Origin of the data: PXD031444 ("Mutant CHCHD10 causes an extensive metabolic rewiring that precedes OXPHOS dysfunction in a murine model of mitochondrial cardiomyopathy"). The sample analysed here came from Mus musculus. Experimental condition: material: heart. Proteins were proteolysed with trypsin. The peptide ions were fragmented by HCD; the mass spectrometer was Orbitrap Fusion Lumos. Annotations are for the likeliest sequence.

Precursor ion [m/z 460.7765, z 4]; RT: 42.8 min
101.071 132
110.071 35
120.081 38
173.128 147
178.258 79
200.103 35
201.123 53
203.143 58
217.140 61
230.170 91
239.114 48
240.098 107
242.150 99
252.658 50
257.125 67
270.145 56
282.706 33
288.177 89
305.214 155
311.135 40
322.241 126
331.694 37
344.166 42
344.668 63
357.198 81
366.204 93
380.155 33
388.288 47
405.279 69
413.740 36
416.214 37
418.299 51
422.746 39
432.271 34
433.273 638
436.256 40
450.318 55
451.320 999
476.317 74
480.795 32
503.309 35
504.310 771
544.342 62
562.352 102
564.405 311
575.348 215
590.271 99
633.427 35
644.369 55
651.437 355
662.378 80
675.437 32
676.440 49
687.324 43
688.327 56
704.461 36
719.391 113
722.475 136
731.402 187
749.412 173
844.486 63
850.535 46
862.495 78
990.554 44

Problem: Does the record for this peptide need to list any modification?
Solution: The answer is yes: a TMTpro tag on the N-terminus and a TMTpro tag on K12.

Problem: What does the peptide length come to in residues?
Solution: The peptide has 12 residues.

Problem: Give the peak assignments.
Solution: 451.320 [y1], 564.405 [y2], 282.706 [y2(2+)], 651.437 [y3], 722.475 [y4], 850.535 [y5], 433.273 [b1], 504.310 [b2], 575.348 [b3], 662.378 [b4], 749.412 [b5], 862.495 [b6], 990.554 [b7], 633.427 [y3-18], 704.461 [y4-18], 480.795 [y6-18(2+)], 644.369 [b4-18], 731.402 [b5-18], 844.486 [b6-18], 405.279 [a1], 476.317 [a2], 173.128 [int. SL-28], 200.103 [int. QA], 201.123 [int. SL], 242.150 [int. LQ], 257.125 [int. QQ], 416.214 [int. SSLQ], 101.071 [imm(Q)], 305.214 [cleaved tag]

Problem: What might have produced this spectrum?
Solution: [+304.2071]-QAASSLQQASLK[+304.2071]
Chance of being right: 0.99

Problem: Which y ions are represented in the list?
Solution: y1, y2, y3, y4 and y5.

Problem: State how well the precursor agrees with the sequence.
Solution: The calculated m/z comes out at 460.7751, for an error of +3.1 ppm.

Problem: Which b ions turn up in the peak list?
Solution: b1, b2, b3, b4, b5, b6 and b7.